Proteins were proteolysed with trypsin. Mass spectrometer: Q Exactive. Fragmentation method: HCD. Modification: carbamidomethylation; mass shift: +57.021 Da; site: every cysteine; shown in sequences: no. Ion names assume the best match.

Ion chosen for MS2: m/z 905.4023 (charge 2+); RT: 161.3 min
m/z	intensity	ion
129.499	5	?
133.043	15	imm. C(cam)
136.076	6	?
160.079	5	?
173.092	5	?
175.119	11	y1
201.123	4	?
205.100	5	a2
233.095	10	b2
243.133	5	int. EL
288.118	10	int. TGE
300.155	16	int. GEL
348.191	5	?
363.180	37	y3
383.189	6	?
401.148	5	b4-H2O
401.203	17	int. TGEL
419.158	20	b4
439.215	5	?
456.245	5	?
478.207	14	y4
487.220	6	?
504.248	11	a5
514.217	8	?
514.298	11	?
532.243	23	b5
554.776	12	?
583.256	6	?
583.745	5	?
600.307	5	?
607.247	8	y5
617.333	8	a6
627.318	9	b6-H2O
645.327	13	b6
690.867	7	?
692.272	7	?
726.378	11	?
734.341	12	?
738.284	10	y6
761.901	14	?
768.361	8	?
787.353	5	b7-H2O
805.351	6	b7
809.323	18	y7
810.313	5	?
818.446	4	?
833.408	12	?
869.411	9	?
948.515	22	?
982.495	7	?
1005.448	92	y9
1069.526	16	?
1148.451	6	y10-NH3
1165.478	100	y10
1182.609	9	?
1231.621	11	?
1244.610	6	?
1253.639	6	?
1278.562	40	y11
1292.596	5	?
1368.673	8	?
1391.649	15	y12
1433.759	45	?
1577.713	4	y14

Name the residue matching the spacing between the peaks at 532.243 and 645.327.
With a residue mass of 113.084, leucine or isoleucine (L/I) matches the gap of 113.084.

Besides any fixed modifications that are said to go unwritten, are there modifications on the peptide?
Affirmative: deamidation on N13.

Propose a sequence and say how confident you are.
MTGELICPVAMEN(+0.98)GMR (0.99)

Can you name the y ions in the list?
y1, y3, y4, y5, y6, y7, y9, y10, y11, y12 and y14.

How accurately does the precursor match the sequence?
The deviation from the calculated m/z of 905.4037 is -1.6 ppm.

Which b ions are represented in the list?
b2, b4, b5, b6 and b7.